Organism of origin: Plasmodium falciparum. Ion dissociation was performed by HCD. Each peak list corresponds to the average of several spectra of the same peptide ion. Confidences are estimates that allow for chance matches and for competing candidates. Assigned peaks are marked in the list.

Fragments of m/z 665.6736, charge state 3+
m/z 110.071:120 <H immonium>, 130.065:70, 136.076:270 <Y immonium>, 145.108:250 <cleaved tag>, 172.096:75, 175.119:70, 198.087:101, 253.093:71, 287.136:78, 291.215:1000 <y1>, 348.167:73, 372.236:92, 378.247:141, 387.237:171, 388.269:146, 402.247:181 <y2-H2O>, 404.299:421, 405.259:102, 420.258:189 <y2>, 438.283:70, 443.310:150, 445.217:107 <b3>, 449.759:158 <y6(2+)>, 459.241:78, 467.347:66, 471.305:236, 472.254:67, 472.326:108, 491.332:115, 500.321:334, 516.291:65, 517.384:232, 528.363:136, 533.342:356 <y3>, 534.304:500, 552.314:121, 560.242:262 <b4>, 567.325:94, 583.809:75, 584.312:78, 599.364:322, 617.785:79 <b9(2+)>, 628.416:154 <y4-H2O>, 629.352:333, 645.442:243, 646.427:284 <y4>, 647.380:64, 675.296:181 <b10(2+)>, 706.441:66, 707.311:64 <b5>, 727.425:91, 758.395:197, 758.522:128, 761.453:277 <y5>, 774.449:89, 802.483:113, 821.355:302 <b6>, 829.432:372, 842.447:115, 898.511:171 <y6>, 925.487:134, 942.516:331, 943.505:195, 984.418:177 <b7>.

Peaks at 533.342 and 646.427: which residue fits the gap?
Difference 113.085, in line with leucine or isoleucine (L/I) (residue mass 113.084).

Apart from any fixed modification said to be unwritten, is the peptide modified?
Yes, specifically an iTRAQ 4-plex tag on the N-terminus and an iTRAQ 4-plex tag on K14.

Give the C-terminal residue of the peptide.
Residue: lysine (K).

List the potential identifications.
1) [iTRAQ4plex]-QGDDFNYLHDILEK[iTRAQ4plex] (prob. 99%)

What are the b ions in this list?
b3, b4, b5, b6, b7, b9 and b10.

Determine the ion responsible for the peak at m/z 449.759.
m/z 449.759 is due to y6(2+), that is, the last 6 residues (HDILEK), charge 2+.